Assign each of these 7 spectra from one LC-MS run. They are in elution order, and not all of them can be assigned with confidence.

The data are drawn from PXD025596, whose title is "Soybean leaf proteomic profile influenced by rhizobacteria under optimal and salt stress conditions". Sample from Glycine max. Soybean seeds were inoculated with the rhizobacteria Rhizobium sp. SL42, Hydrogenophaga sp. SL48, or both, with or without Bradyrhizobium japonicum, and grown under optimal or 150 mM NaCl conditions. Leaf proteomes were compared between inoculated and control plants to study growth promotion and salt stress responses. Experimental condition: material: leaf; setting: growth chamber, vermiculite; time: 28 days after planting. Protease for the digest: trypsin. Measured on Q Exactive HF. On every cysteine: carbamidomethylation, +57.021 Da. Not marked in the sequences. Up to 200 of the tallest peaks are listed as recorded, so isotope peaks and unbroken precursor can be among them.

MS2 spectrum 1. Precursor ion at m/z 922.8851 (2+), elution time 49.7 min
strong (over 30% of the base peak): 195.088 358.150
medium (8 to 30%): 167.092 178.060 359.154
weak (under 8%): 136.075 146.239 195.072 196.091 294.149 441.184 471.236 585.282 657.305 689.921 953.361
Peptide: GHYLNATAGTCEEM[Oxidation]M[Oxidation]K
Probability: 0.90
Alternative assignments: none
Observed mass: 1843.756 Da
Peak assignments: immonium Y at 136.075, a2 at 167.092, b2 at 195.088, b2 isotope at 196.091, y2 at 294.149, b3 at 358.150, b3 isotope at 359.154, y3 at 441.184, b4 at 471.236, b5 at 585.282

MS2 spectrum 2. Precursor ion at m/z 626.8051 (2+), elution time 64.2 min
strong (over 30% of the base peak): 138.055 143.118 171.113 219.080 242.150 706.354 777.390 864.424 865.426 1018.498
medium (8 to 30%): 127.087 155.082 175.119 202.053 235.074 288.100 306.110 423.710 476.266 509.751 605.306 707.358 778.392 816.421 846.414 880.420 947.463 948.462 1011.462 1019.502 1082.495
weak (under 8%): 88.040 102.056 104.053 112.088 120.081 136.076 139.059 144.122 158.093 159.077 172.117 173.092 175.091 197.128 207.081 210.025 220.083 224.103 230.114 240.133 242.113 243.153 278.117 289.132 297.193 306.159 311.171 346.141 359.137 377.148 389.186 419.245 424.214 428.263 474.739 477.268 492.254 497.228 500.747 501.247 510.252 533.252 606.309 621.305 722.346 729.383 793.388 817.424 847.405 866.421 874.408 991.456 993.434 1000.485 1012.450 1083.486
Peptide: AVAM[Oxidation]SATEGLMR
Probability: 0.99
Alternative assignments: none
Observed mass: 1251.596 Da
Peak assignments: immonium E at 102.056, immonium M at 104.053, immonium R-NH3 at 112.088, a2 at 143.118, a2 isotope at 144.122, int(AT-H2O) at 155.082, y1-NH3 at 158.093, int(SA) at 159.077, b2 at 171.113, b2 isotope at 172.117, int(AT) at 173.092, y1 at 175.119, int(M[Oxidation]S-CO) at 207.081, int(AM[Oxidation]) at 219.080, int(AM[Oxidation]) isotope at 220.083, int(M[Oxidation]S) at 235.074, b3 at 242.150, b3 isotope at 243.153, int(AM[Oxidation]S-H2O) at 288.100, y2-NH3 at 289.132, int(AM[Oxidation]S) at 306.110, y2 at 306.159, int(AM[Oxidation]SA) at 377.148, b4 at 389.186, y3 at 419.245, y8-H2O++ at 423.710, y8-H2O++ isotope at 424.214, y4 at 476.266, y4 isotope at 477.268, y9-H2O++ at 497.228, y5 at 605.306, y5 isotope at 606.309, y6 at 706.354, y6 isotope at 707.358, y7 at 777.390, y7 isotope at 778.392, y8-H2O at 846.414, y8-NH3 at 847.405, y8 at 864.424, y8 isotope at 865.426, y9-CH4SO at 947.463, y9-CH4SO isotope at 948.462, y9 at 1011.462, y10-CH4SO at 1018.498, y10-CH4SO isotope at 1019.502, y10 at 1082.495

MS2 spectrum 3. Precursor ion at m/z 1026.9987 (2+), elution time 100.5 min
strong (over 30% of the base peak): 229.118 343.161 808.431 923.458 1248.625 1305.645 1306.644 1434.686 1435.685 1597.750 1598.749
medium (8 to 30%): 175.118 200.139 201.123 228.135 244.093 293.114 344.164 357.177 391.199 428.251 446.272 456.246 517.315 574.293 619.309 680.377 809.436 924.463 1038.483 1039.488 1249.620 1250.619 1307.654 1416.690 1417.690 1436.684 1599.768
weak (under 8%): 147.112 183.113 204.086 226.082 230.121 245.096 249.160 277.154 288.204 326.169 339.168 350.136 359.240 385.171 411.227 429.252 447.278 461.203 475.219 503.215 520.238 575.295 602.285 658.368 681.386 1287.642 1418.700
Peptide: VENLYEGPLDDQYASAIR
Probability: 0.99
Alternative assignments: none
Observed mass: 2051.983 Da
Peak assignments: y1 at 175.118, int(NL-CO) at 200.139, a2 at 201.123, int(EN-H2O) at 226.082, int(NL) at 228.135, b2 at 229.118, b2 isotope at 230.121, int(EN) at 244.093, int(EN) isotope at 245.096, int(LY-CO) at 249.160, int(LY) at 277.154, y2 at 288.204, int(YE) at 293.114, int(PLD) at 326.169, int(ENL-H2O) at 339.168, b3 at 343.161, b3 isotope at 344.164, int(YEG) at 350.136, int(ENL) at 357.177, y3 at 359.240, int(NLY) at 391.199, a4 at 428.251, a4 isotope at 429.252, y4 at 446.272, y4 isotope at 447.278, b4 at 456.246, y5 at 517.315, int(ENLY) at 520.238, b5-NH3 at 602.285, b5 at 619.309, y6 at 680.377, y6 isotope at 681.386, y7 at 808.431, y7 isotope at 809.436, y8 at 923.458, y8 isotope at 924.463, y9 at 1038.483, y9 isotope at 1039.488, y11 at 1248.625, y11 isotope at 1249.620, y11 2nd isotope at 1250.619, y12-H2O at 1287.642, y12 at 1305.645, y12 isotope at 1306.644, y12 2nd isotope at 1307.654, y13 at 1434.686, y13 isotope at 1435.685, y13 2nd isotope at 1436.684, y14 at 1597.750, y14 isotope at 1598.749

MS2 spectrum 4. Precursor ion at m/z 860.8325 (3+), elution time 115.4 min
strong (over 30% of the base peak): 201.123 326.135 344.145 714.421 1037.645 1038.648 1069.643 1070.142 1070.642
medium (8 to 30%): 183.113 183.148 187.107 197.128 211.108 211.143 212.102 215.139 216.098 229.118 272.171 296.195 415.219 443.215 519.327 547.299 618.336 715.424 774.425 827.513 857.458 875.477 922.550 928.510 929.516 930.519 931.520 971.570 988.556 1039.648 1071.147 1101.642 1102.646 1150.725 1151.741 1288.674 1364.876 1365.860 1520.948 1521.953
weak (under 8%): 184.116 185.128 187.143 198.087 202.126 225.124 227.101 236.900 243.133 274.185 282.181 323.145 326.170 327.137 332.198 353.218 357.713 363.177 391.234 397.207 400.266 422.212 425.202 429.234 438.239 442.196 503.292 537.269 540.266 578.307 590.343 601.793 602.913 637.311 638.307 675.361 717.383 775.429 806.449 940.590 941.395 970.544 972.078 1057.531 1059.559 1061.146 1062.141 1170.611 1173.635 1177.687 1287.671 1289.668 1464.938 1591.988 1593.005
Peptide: EVDVPVVGGHAGVTILPLLSQVKPR
Probability: 0.99
Alternative assignments: none
Observed mass: 2579.476 Da
Peak assignments: int(LP-CO) at 183.148, int(TI-CO) at 187.143, int(VP) at 197.128, int(SQ-H2O) at 198.087, a2 at 201.123, a2 isotope at 202.126, b2-H2O at 211.108, int(LP) at 211.143, int(TI) at 215.139, int(SQ) at 216.098, b2 at 229.118, y2 at 272.171, int(VPV) at 296.195, int(GGHA) at 323.145, b3-H2O at 326.135, b3-H2O isotope at 327.137, b3 at 344.145, int(PVVG) at 353.218, y6++ at 357.713, y3 at 400.266, a4 at 415.219, b4-H2O at 425.202, b4 at 443.215, y9++ at 519.327, b5 at 540.266, int(PVVGGH) at 547.299, y6 at 714.421, y6 isotope at 715.424, y7 at 827.513, y8 at 940.590, y9 at 1037.645, y9 isotope at 1038.648, y9 2nd isotope at 1039.648, y21++ at 1069.643, y21++ isotope at 1070.142, y21++ 2nd isotope at 1070.642, y21++ 3rd isotope at 1071.147, y10 at 1150.725, y12 at 1364.876, y14 at 1520.948, y14 isotope at 1521.953, y15 at 1591.988, y15 isotope at 1593.005

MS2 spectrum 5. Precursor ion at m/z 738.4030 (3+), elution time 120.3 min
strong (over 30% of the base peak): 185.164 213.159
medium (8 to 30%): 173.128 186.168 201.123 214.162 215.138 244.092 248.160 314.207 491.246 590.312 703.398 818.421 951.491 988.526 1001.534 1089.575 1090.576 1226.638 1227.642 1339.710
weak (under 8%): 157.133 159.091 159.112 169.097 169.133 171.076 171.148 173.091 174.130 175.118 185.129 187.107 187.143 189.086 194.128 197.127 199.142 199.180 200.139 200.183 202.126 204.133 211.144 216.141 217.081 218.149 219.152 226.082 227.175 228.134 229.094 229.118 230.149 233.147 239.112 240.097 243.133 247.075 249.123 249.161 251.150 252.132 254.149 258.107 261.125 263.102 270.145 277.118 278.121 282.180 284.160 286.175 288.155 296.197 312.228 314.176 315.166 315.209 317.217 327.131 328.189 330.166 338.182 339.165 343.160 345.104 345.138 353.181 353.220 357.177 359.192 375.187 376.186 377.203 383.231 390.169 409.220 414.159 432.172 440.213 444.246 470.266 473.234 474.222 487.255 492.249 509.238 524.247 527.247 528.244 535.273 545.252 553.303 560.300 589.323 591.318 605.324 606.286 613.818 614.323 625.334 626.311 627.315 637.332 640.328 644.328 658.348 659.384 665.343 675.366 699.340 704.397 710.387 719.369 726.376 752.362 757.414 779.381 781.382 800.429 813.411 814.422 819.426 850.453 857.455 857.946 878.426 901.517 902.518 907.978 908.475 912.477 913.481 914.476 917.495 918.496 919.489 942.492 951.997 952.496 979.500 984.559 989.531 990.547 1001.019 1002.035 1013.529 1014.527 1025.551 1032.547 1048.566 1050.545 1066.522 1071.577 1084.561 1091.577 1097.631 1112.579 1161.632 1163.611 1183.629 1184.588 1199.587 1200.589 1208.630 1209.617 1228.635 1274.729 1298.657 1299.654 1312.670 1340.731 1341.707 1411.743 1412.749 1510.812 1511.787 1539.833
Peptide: LVVSTSSSLLHTAVDLVNETK
Probability: 0.99
Alternative assignments: none
Observed mass: 2212.187 Da
Peak assignments: int(VS-CO) at 159.112, int(VS-H2O) at 169.097, int(ST-H2O) at 171.076, int(VV-CO) at 171.148, int(TA) at 173.091, int(SL-CO) at 173.128, int(SL-CO) isotope at 174.130, a2 at 185.164, a2 isotope at 186.168, int(VS) at 187.107, int(ST) at 189.086, int(VV) at 199.142, int(LL-CO) at 199.180, int(LL-CO) isotope at 200.183, int(SL) at 201.123, int(SL) isotope at 202.126, b2 at 213.159, b2 isotope at 214.162, int(NE-H2O) at 226.082, int(LL) at 227.175, int(DL) at 229.118, y2-H2O at 230.149, int(HT) at 239.112, int(NE) at 244.092, y2 at 248.160, y2 isotope at 249.161, int(LH) at 251.150, int(VST-H2O) at 270.145, int(VVS) at 286.175, int(VST) at 288.155, int(SLL-H2O) at 296.197, b3 at 312.228, int(SLL) at 314.207, int(SLL) isotope at 315.209, int(NET-H2O) at 327.131, int(VNE) at 343.160, int(NET) at 345.138, y3-H2O at 359.192, int(VSTS) at 375.187, int(VSTS) isotope at 376.186, y3 at 377.203, int(HTAV) at 409.220, y4-H2O at 473.234, y4-NH3 at 474.222, y4 at 491.246, y4 isotope at 492.249, y5 at 590.312, y5 isotope at 591.318, y11++ at 613.818, y11++ isotope at 614.323, y6 at 703.398, y6 isotope at 704.397, y7 at 818.421, y7 isotope at 819.426, y16++ at 857.455, y17++ at 907.978, y17++ isotope at 908.475, y8 at 917.495, y8 isotope at 918.496, y18-H2O++ at 942.492, y18++ at 951.491, y18++ isotope at 951.997, y18++ 2nd isotope at 952.496, y9 at 988.526, y9 isotope at 989.531, y19++ at 1001.019, b20-NH3++ at 1025.551, y20++ at 1050.545, y10-H2O at 1071.577, y10 at 1089.575, y10 isotope at 1090.576, y10 2nd isotope at 1091.577, y11-H2O at 1208.630, y11-NH3 at 1209.617, y11 at 1226.638, y11 isotope at 1227.642, y11 2nd isotope at 1228.635, y12 at 1339.710, b15 at 1510.812, y14 at 1539.833

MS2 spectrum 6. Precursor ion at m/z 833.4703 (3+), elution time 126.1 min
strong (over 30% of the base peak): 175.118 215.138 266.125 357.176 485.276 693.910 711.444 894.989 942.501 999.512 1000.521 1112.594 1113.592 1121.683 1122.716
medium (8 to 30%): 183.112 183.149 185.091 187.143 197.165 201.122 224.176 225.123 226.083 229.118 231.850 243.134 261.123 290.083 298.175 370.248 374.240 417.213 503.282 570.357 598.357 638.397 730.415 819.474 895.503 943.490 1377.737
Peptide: KLQDILPSIIHQLGPDNLENLK
Probability: 0.99
Alternative assignments: none
Observed mass: 2497.389 Da
Peak assignments: int(SI-H2O) at 183.112, int(PS) at 185.091, int(SI) at 201.122, int(LE-CO) at 215.138, b2-H2O at 224.176, int(LE-H2O) at 225.123, int(DI) at 229.118, int(LE) at 243.134, int(HQ) at 266.125, int(LPS) at 298.175, int(LQD) at 357.176, b3 at 370.248, y3 at 374.240, b4 at 485.276, y4 at 503.282, b5 at 598.357, b12++ at 693.910, b6 at 711.444, y6 at 730.415, y8 at 942.501, y9 at 999.512, y9 isotope at 1000.521, y10 at 1112.594, y10 isotope at 1113.592, b10 at 1121.683, y12 at 1377.737

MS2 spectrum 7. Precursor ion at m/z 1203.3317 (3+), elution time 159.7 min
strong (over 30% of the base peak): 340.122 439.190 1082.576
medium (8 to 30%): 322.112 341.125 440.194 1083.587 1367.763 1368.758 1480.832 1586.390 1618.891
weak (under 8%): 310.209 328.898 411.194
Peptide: DSHVPVLAPLPIGFAVFMVHLATIPVTGTGINPAR
Probability: 0.60
Alternative assignments: none
Observed mass: 3606.973 Da
Peak assignments: int(PVL) at 310.209, b3-H2O at 322.112, b3 at 340.122, b3 isotope at 341.125, a4 at 411.194, b4 at 439.190, b4 isotope at 440.194, y11 at 1082.576, y11 isotope at 1083.587, y14 at 1367.763, y14 isotope at 1368.758, y15 at 1480.832